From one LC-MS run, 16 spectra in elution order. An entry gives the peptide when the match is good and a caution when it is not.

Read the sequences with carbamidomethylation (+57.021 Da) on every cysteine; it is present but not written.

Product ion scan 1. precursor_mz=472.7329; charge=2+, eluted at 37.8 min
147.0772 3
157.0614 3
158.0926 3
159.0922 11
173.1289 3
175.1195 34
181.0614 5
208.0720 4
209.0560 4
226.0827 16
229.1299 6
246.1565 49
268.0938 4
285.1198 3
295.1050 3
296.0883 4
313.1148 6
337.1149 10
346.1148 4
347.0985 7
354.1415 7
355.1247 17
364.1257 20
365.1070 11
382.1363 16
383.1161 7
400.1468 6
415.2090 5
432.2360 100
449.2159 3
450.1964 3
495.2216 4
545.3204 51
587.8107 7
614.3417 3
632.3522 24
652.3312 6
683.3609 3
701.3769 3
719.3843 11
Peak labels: [(175.1195, "y1"), (246.1565, "y2"), (432.2360, "y3"), (545.3204, "y4"), (632.3522, "y5"), (719.3843, "y6"), (226.0827, "b2"), (313.1148, "b3"), (400.1468, "b4"), (158.0926, "y1-NH3"), (229.1299, "y2-NH3"), (415.2090, "y3-NH3"), (614.3417, "y5-H2O"), (701.3769, "y6-H2O"), (208.0720, "b2-H2O"), (209.0560, "b2-NH3"), (295.1050, "b3-H2O"), (296.0883, "b3-NH3"), (382.1363, "b4-H2O"), (383.1161, "b4-NH3"), (495.2216, "b5-H2O"), (285.1198, "a3"), (159.0922, "imm W")]
Peptide call: E[Dehydrated]NSSLWAR (prob. 0.90)
Formula: C41H61N13O13
Taxon: Chlamydomonas reinhardtii

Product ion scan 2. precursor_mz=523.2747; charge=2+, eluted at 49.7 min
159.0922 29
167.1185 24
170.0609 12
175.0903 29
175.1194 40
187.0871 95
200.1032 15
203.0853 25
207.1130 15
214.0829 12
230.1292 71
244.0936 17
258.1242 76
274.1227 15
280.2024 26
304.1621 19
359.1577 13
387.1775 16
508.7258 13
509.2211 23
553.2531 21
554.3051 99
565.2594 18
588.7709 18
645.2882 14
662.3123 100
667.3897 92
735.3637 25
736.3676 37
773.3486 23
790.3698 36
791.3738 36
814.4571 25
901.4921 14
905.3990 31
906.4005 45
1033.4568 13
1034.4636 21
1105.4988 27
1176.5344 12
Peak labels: [(175.1194, "y1"), (554.3051, "y5"), (667.3897, "y6"), (814.4571, "y7"), (901.4921, "y8"), (214.0829, "b3-H2O")]
Peptide call: GSSFLD[Dehydrated]PKGR (prob. 0.80)

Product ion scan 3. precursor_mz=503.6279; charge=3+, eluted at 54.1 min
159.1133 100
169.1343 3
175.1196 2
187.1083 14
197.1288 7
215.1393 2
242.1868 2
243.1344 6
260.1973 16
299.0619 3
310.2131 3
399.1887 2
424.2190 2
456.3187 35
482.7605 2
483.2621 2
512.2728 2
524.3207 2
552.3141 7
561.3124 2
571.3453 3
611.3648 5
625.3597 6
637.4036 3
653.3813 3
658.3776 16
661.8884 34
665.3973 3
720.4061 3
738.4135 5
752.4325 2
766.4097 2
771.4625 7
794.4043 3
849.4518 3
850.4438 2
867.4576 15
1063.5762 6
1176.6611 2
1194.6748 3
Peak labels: [(260.1973, "y2"), (456.3187, "y4"), (571.3453, "y5"), (658.3776, "y6"), (771.4625, "y7"), (611.3648, "y11^2+"), (661.8884, "y12^2+"), (187.1083, "b2"), (738.4135, "b7"), (242.1868, "y2-H2O"), (653.3813, "y12-NH3^2+"), (720.4061, "b7-H2O"), (159.1133, "a2"), (169.1343, "int(PV-CO)"), (197.1288, "int(PV)"), (310.2131, "int(PVL)"), (399.1887, "int(SDPV)")]
Peptide call: SVTKKPD[Dehydrated]LSDPVLK (prob. 0.85)
Formula: C68H117N17O21
Taxon: Chlamydomonas reinhardtii

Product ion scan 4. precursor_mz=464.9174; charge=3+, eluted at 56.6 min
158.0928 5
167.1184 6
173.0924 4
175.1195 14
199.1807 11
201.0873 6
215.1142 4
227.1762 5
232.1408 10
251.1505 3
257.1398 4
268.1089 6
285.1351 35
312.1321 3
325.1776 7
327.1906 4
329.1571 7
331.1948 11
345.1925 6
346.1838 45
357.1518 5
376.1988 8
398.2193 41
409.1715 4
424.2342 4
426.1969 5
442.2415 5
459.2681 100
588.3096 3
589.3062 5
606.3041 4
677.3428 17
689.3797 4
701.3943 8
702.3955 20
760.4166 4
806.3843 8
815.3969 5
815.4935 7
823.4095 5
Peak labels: [(175.1195, "y1"), (232.1408, "y2"), (346.1838, "y3"), (459.2681, "y4"), (285.1351, "b2"), (398.2193, "b3"), (606.3041, "b5"), (677.3428, "b6"), (806.3843, "b7"), (158.0928, "y1-NH3"), (215.1142, "y2-NH3"), (329.1571, "y3-NH3"), (442.2415, "y4-NH3"), (257.1398, "a2"), (173.0924, "int(AE-CO)"), (201.0873, "int(AE)"), (251.1505, "int(HL)"), (409.1715, "int(PE[Dehydrated]AE)")]
Peptide call: FHLPE[Dehydrated]AEKLNGR (prob. 0.85)
Formula: C63H97N19O17

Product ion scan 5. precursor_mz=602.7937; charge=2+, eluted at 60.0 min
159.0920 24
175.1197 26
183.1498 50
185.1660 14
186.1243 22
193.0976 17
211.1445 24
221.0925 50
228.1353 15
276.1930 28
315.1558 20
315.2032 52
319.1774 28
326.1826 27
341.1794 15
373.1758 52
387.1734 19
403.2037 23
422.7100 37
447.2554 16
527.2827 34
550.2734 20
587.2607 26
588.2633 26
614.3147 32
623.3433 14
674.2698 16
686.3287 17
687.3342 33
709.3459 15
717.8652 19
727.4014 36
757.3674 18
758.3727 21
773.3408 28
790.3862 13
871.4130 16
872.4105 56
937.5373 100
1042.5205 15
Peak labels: [(326.1826, "y3"), (587.2607, "y5"), (686.3287, "y6"), (757.3674, "y7"), (871.4130, "y8"), (221.0925, "b2"), (193.0976, "a2")]
Peptide call: YGLNAVCTHLG (prob. 0.99)
Formula: C52H81N15O16S
Taxon: Chlamydomonas reinhardtii

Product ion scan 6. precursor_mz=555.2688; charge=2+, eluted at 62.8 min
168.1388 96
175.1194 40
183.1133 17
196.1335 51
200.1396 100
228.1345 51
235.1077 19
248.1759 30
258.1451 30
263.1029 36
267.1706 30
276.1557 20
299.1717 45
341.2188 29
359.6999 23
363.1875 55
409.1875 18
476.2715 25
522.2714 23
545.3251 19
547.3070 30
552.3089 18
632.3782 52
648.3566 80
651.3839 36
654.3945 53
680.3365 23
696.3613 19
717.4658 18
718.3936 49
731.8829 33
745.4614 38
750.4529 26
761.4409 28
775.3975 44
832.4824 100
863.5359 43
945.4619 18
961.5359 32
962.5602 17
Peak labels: [(175.1194, "y1"), (409.1875, "y3"), (522.2714, "y4"), (718.3936, "y6"), (359.6999, "y6^2+"), (263.1029, "b2"), (654.3945, "y6-CH4SO"), (235.1077, "a2")]
Peptide call: FDEPVLSM[Oxidation]R (prob. 0.85)
Formula: C48H76N12O16S
Taxon: Chlamydomonas reinhardtii

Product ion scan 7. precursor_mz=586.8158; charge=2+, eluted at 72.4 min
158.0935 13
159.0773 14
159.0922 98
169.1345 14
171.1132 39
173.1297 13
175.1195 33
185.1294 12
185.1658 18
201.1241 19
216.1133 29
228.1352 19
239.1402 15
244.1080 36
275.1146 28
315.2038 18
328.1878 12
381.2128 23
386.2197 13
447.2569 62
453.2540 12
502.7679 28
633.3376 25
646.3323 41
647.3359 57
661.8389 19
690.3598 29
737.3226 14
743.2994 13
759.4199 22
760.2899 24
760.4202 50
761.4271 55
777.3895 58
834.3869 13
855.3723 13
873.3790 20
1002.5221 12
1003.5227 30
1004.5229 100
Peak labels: [(381.2128, "y3"), (646.3323, "y6"), (759.4199, "y7"), (1002.5221, "y9"), (171.1132, "b2"), (228.1352, "b3"), (159.0922, "imm W")]
Peptide call: AVGWLGHASFK (prob. 0.98)
Formula: C56H81N15O13
Taxon: Chlamydomonas reinhardtii

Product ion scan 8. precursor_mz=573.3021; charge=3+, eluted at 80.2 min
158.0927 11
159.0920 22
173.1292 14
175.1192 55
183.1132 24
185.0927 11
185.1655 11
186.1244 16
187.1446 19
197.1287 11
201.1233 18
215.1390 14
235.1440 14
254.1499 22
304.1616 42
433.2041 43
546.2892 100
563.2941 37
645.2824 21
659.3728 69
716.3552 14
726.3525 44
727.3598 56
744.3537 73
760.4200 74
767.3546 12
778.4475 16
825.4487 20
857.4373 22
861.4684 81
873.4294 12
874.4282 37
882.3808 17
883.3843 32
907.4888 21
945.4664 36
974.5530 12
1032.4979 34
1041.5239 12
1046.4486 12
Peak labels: [(175.1192, "y1"), (304.1616, "y2"), (433.2041, "y3"), (546.2892, "y4"), (659.3728, "y5"), (760.4200, "y6"), (861.4684, "y7"), (974.5530, "y8"), (186.1244, "b2"), (645.2824, "b7"), (744.3537, "b8"), (857.4373, "b9"), (158.0927, "y1-NH3"), (1041.5239, "b11-H2O"), (716.3552, "a8"), (187.1446, "int(IT-CO)"), (197.1287, "int(IT-H2O)"), (215.1390, "int(IT)")]
Peptide call: GKADTN[Deamidated]GVITTLLEER (prob. 0.90)
Formula: C72H124N20O28
Taxon: Chlamydomonas reinhardtii

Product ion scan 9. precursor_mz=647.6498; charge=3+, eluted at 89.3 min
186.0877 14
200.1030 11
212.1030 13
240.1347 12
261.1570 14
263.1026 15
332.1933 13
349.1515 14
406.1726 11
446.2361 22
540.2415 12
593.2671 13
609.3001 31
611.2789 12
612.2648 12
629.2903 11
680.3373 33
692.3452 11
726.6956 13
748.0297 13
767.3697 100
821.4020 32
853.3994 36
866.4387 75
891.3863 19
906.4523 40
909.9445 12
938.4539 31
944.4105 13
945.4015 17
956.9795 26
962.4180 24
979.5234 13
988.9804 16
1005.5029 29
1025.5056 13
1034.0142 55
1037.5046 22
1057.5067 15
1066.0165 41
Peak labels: [(261.1570, "y2"), (332.1933, "y3"), (446.2361, "y4"), (609.3001, "y5"), (680.3373, "y6"), (767.3697, "y7"), (866.4387, "y8"), (979.5234, "y9"), (692.3452, "y13^2+"), (906.4523, "y18^2+"), (629.2903, "b7"), (891.3863, "b9"), (962.4180, "b10"), (540.2415, "b6-H2O"), (611.2789, "b7-H2O"), (612.2648, "b7-NH3"), (944.4105, "b10-H2O"), (945.4015, "b10-NH3"), (1057.5067, "b11-H2O"), (186.0877, "int(AN)"), (263.1026, "int(FN[Deamidated])"), (349.1515, "int(AYN)")]
Peptide call: EAAANTAFN[Deamidated]AIVSAYNANK (prob. 0.95)
Formula: C84H129N23O30
Taxon: Chlamydomonas reinhardtii

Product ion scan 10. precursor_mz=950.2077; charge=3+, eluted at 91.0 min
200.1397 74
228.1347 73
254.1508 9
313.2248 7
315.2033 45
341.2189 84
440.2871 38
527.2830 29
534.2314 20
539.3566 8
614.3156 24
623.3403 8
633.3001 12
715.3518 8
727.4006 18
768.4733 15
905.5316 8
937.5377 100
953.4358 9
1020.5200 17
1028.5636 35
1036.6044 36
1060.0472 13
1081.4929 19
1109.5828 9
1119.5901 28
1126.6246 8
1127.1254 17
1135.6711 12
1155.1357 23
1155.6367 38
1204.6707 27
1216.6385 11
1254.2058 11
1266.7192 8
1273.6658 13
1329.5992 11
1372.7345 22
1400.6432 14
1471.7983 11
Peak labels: [(315.2033, "y3"), (527.2830, "y5"), (614.3156, "y6"), (727.4006, "y7"), (937.5377, "y9"), (1036.6044, "y10"), (1135.6711, "y11"), (1266.7192, "y12"), (1028.5636, "y19^2+"), (1126.6246, "y21^2+"), (1155.1357, "y22^2+"), (1204.6707, "y23^2+"), (1254.2058, "y24^2+"), (228.1347, "b2"), (341.2189, "b3"), (440.2871, "b4"), (539.3566, "b5"), (200.1397, "a2"), (313.2248, "a3"), (254.1508, "int(VGP)"), (623.3403, "int(PILSPD)"), (1127.1254, "y21^2+ M+1"), (1155.6367, "y22^2+ M+1")]
Peptide call: NILVVGPVPGKKYSEMVVPILSPDPAK with an M+1 precursor (prob. 0.99)
Formula: C132H219N31O36S
Taxon: Chlamydomonas reinhardtii

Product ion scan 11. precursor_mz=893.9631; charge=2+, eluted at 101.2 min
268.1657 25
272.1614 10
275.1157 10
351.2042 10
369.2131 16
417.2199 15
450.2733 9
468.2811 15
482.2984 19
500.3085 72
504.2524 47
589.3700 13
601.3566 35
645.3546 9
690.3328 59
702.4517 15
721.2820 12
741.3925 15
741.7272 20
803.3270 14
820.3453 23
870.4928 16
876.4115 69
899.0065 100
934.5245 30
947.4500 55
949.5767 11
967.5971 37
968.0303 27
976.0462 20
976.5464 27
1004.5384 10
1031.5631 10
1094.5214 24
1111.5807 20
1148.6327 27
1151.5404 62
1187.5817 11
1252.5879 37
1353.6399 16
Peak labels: [(500.3085, "y5"), (601.3566, "y6"), (967.5971, "y10"), (820.3453, "b7"), (272.1614, "y3-H2O"), (482.2984, "y5-H2O"), (949.5767, "y10-H2O"), (803.3270, "b7-NH3"), (268.1657, "int(PGL)"), (369.2131, "int(TPLG)"), (468.2811, "int(PGLVT)")]
Peptide call: VNSDFQEPGLVTPLGTL (prob. 0.60)

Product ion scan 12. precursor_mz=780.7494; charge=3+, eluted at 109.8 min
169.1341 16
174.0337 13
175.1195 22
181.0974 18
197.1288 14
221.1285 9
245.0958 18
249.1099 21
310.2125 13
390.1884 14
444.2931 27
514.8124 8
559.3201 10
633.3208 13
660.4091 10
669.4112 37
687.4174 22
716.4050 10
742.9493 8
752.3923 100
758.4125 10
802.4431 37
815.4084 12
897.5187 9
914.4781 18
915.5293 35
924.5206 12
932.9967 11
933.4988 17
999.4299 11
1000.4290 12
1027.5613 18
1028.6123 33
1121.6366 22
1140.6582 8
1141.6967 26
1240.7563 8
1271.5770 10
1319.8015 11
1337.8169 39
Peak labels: [(175.1195, "y1"), (444.2931, "y4"), (559.3201, "y5"), (687.4174, "y6"), (802.4431, "y7"), (915.5293, "y8"), (1028.6123, "y9"), (514.8124, "y9^2+"), (1141.6967, "y10"), (1240.7563, "y11"), (1337.8169, "y12"), (669.4112, "y12^2+"), (742.9493, "y13^2+"), (924.5206, "y16^2+"), (245.0958, "b2"), (897.5187, "y8-H2O"), (1319.8015, "y12-H2O"), (660.4091, "y12-H2O^2+"), (181.0974, "b2-CH4SO"), (169.1341, "int(PV-CO)"), (197.1288, "int(PV)"), (310.2125, "int(PVL)")]
Peptide call: M[Oxidation]PTFFDTFPVLLLDKDGIVR (prob. 0.70)

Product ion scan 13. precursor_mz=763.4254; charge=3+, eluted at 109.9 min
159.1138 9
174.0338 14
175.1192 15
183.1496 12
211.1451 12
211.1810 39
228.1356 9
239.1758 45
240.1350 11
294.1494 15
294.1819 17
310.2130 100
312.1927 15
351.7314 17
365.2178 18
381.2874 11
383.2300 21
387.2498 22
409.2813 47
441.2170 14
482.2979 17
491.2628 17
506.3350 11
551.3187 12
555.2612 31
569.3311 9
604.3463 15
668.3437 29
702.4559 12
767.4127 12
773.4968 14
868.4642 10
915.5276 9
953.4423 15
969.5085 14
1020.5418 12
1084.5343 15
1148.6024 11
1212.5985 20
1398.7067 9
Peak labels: [(294.1494, "y2"), (441.2170, "y3"), (555.2612, "y4"), (668.3437, "y5"), (767.4127, "y6"), (868.4642, "y7"), (969.5085, "y8"), (1084.5343, "y9"), (1212.5985, "y10"), (1398.7067, "y12"), (239.1758, "b2"), (310.2130, "b3"), (409.2813, "b4"), (506.3350, "b5"), (491.2628, "y4-CH4SO"), (604.3463, "y5-CH4SO"), (1020.5418, "y9-CH4SO"), (1148.6024, "y10-CH4SO"), (702.4559, "b7-H2O"), (773.4968, "b8-H2O"), (211.1810, "a2"), (381.2874, "a4"), (183.1496, "int(PL-CO)"), (211.1451, "int(PL)"), (228.1356, "int(VQ)"), (294.1819, "int(PLT-H2O)"), (312.1927, "int(PLT)"), (383.2300, "int(PLTA)"), (482.2979, "int(PLTAV)"), (569.3311, "int(PLTAVS)")]
Peptide call: [Delta:H(2)C(2)]-VLAVPLTAVSVQDTTVLNFM[Oxidation]K (prob. 0.90)
Taxon: Chlamydomonas reinhardtii

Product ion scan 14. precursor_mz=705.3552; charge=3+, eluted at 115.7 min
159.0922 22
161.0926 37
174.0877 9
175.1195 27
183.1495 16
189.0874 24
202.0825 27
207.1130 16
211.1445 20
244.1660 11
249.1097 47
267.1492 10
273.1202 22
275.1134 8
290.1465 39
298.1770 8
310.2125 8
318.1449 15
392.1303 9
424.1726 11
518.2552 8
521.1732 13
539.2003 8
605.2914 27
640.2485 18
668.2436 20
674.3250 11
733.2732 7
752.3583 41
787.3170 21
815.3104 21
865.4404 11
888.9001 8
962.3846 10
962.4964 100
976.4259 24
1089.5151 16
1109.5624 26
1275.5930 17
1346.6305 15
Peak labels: [(976.4259, "y7"), (1089.5151, "y8"), (1275.5930, "y9"), (1346.6305, "y10"), (202.0825, "b2"), (273.1202, "b3"), (174.0877, "a2"), (159.0922, "imm W")]
Peptide call: NSAVSPLVAWIYYQPKYD (prob. 0.70)

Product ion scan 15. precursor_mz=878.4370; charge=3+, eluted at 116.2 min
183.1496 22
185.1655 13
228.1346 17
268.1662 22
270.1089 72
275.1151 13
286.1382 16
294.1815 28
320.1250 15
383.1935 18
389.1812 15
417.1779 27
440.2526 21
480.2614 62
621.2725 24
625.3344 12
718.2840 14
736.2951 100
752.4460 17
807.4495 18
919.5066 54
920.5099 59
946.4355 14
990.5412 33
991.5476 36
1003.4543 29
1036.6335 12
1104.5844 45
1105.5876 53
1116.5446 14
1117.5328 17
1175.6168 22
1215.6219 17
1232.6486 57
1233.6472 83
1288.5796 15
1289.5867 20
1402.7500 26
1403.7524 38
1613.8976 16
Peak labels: [(294.1815, "y2"), (480.2614, "y3"), (919.5066, "y7"), (990.5412, "y8"), (1104.5844, "y9"), (1175.6168, "y10"), (1232.6486, "y11"), (1402.7500, "y13"), (286.1382, "b3"), (383.1935, "b4"), (1288.5796, "b13"), (1215.6219, "y11-NH3"), (228.1346, "int(GLG)"), (268.1662, "int(LPG)"), (270.1089, "int(PGD)"), (320.1250, "int(GDF)"), (417.1779, "int(PGDF)"), (440.2526, "int(E[Dehydrated]SLK)"), (920.5099, "y7 M+1"), (991.5476, "y8 M+1"), (1105.5876, "y9 M+1"), (1233.6472, "y11 M+1"), (1289.5867, "b13 M+1"), (1403.7524, "y13 M+1")]
Peptide call: GDLPGDFGFDPLGLGANAE[Dehydrated]SLKWFK (prob. 0.20); GDLPGDFGFDPLGLGANAES[Dehydrated]LKWFK (prob. 0.10)
The peaks do not settle the modification site.

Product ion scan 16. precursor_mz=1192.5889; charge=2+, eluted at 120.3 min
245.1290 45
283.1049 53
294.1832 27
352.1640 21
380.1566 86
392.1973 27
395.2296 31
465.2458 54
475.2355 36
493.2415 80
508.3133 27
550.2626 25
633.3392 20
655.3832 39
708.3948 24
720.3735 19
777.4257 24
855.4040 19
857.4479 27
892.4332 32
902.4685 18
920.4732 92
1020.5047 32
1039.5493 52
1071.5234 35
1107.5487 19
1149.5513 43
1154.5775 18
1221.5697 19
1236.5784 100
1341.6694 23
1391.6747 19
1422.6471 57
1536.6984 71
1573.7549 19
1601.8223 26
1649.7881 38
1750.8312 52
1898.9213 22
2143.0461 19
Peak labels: [(294.1832, "y2"), (395.2296, "y3"), (508.3133, "y4"), (655.3832, "y5"), (857.4479, "y7"), (1020.5047, "y8"), (1149.5513, "y9"), (1236.5784, "y10"), (1422.6471, "y11"), (1536.6984, "y12"), (1649.7881, "y13"), (1750.8312, "y14"), (1071.5234, "y17^2+"), (633.3392, "b6"), (1154.5775, "y19-H2O^2+"), (245.1290, "int(PF)"), (392.1973, "int(PFF)"), (493.2415, "int(PFFT)"), (720.3735, "int(PFFTLN)")]
Peptide call: GIAPFFTLNWSEYSDFLTFK with an M+1 precursor (prob. 0.99)
Formula: C117H159N23O31
Taxon: Chlamydomonas reinhardtii

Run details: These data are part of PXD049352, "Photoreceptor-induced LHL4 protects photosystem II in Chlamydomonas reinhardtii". Organism(s): Chlamydomonas reinhardtii. The study examines how the LHC-like protein LHL4, induced by UV-B and blue light photoreceptor signalling in Chlamydomonas reinhardtii, protects photosystem II under light stress. Crosslinking mass spectrometry was applied to LHL4-containing blue native gel bands from thylakoids to map its interaction with monomeric photosystem II core complexes. Enzyme: trypsin. Measured on Orbitrap Exploris 480.